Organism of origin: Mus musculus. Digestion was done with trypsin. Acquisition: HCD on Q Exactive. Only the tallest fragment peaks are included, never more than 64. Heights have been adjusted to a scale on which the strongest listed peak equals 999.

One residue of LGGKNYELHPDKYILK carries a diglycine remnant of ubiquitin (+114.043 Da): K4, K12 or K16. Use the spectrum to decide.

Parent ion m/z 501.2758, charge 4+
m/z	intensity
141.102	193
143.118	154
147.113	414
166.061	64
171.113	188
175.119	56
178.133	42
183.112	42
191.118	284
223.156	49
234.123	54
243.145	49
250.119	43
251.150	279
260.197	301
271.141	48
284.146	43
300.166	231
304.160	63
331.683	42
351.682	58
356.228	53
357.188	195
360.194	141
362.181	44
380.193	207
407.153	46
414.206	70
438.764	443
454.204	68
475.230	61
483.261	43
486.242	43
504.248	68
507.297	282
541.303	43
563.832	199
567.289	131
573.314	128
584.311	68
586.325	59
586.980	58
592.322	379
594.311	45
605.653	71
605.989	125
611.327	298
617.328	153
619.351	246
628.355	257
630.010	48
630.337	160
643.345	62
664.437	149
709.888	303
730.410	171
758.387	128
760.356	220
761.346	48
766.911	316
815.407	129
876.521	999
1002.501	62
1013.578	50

Looking at y7²⁺ at 438.764, y11²⁺ at 709.888 and y7 at 876.521, the match is with K4, not with K12. K4 accounts for y1 at 147.113, y7²⁺ at 438.764 and y7 at 876.521, which K16 cannot do. Result: site K4, LGGK(gg)NYELHPDKYILK.

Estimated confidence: 0.99
Peaks accounted for: 876.521 is y7; 438.764 is y7²⁺; 147.113 is y1; 592.322 is y13³⁺; 766.911 is y12²⁺; 709.888 is y11²⁺; 260.197 is y2; 611.327 is y14³⁺; 507.297 is y8²⁺; 251.150 is int. LH; 628.355 is y10²⁺; 619.351 is y10-H2O²⁺; 300.166 is int. GK(gg); 380.193 is int. ELH; 563.832 is y9²⁺; 357.188 is int. K(gg)N; 171.113 is b2; 730.410 is int. PDKYIL; 630.337 is y15³⁺; 143.118 is a2; 617.328 is int. PDKYI; 664.437 is y5; 567.289 is b5-NH3; 815.407 is b13²⁺; 758.387 is y12-NH3²⁺; 414.206 is int. GK(gg)N; 504.248 is int. PDKY; 584.311 is b5; 1013.578 is y8; 223.156 is int. LH-CO; 407.153 is int. NYE; 362.181 is int. ELH-H2O; 284.146 is b5-NH3²⁺